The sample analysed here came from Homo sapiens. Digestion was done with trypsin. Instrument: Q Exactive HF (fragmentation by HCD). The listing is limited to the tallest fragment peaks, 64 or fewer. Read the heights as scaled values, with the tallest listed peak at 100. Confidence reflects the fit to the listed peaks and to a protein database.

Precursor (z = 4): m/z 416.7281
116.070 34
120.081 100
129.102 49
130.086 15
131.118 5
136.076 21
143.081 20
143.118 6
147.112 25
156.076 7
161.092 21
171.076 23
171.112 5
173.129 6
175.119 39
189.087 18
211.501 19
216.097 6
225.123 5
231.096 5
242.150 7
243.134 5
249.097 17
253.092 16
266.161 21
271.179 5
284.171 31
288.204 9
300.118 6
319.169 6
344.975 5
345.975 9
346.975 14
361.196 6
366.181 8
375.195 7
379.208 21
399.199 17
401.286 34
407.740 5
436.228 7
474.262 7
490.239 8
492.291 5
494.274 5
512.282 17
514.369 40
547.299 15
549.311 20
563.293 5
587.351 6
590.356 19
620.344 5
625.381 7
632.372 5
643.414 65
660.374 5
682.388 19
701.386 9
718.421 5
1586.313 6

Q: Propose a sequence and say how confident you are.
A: IQHLQSQFGLLDHK
Confidence in the match: 99%

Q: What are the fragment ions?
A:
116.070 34 ?
120.081 100 Imm-F
129.102 49 y(1)-H2O
130.086 15 y(1)-NH3
131.118 5 ?
136.076 21 ?
143.081 20 ?
143.118 6 ?
147.112 25 y(1)
156.076 7 ?
161.092 21 ?
171.076 23 ?
171.112 5 ?
173.129 6 ?
175.119 39 ?
189.087 18 ?
211.501 19 ?
216.097 6 ?
225.123 5 b(2)-NH3
231.096 5 ?
242.150 7 b(2)
243.134 5 ?
249.097 17 ?
253.092 16 ?
266.161 21 y(2)-H2O
271.179 5 ?
284.171 31 y(2)
288.204 9 ?
300.118 6 ?
319.169 6 ?
344.975 5 ?
345.975 9 ?
346.975 14 ?
361.196 6 b(3)-H2O
366.181 8 ?
375.195 7 ?
379.208 21 b(3)
399.199 17 y(3)
401.286 34 ?
407.740 5 ?
436.228 7 ?
474.262 7 ?
490.239 8 ?
492.291 5 b(4)
494.274 5 y(4)-H2O
512.282 17 y(4)
514.369 40 ?
547.299 15 ?
549.311 20 ?
563.293 5 ?
587.351 6 ?
590.356 19 ?
620.344 5 ?
625.381 7 ?
632.372 5 ?
643.414 65 ?
660.374 5 ?
682.388 19 y(6)
701.386 9 ?
718.421 5 ?
1586.313 6 ?